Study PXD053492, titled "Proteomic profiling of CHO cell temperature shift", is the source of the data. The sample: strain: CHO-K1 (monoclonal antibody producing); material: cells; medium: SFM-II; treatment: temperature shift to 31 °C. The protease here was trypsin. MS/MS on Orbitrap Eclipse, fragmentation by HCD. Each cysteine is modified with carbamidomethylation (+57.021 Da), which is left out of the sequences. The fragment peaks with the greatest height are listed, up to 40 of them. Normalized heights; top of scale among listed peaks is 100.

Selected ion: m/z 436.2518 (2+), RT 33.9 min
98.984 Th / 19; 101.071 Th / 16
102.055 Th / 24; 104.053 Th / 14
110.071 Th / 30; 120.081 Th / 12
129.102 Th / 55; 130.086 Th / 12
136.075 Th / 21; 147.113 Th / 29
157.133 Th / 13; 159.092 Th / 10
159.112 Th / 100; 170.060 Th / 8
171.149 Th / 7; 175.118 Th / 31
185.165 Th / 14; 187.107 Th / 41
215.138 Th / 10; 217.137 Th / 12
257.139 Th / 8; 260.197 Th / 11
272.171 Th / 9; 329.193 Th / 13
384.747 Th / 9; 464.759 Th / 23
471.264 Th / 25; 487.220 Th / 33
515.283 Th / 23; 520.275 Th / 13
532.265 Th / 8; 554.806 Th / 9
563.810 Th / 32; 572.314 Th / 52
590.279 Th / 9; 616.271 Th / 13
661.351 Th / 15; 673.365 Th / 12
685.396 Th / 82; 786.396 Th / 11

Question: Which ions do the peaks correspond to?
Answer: 101.071 (Q immonium); 159.112 (a2); 175.118 (y1); 187.107 (b2); 272.171 (y2); 471.264 (y4); 572.314 (y5); 685.396 (y6)

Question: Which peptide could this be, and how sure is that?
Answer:
1. SVLTAQPR, 99%

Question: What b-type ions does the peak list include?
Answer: b2.

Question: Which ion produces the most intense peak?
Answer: m/z 159.112, ion a2, the first 2 residues (SV), charge 1+, minus CO.

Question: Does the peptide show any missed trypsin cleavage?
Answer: None were missed.